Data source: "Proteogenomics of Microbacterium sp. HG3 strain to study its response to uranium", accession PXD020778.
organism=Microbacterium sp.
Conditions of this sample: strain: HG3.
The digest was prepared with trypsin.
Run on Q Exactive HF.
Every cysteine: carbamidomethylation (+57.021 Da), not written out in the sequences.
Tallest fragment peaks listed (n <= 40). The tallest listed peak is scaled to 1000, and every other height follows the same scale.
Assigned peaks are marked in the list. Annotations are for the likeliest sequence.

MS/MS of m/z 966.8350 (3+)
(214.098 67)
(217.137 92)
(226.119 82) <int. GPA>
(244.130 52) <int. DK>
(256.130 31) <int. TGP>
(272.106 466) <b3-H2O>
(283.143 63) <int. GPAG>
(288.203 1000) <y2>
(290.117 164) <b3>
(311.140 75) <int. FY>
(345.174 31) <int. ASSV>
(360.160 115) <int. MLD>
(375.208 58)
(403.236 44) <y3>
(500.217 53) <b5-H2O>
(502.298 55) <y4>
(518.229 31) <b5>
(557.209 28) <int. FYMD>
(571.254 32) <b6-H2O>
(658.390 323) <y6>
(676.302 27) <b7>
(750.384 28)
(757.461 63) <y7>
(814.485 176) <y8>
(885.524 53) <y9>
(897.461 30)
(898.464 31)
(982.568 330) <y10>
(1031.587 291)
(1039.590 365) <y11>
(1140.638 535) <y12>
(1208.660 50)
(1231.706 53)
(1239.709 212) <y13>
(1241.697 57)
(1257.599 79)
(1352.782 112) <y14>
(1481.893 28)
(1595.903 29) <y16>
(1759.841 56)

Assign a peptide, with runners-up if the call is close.
GTMLDASSVFYMDKLVTGPAGVGVVDIR (high)

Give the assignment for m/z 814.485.
m/z 814.485, ion y8, the last 8 residues (GVGVVDIR), charge 1+.

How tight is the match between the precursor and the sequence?
Calc. m/z 966.8295, error +5.7 ppm.

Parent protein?
Fructose-1,6-bisphosphatase (MTE01_21440, A0A4Y3QML8, Microbacterium testaceum), residues 122 to 149 (shared; other genes: 1).

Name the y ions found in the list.
y2, y3, y4, y6, y7, y8, y9, y10, y11, y12, y13, y14 and y16.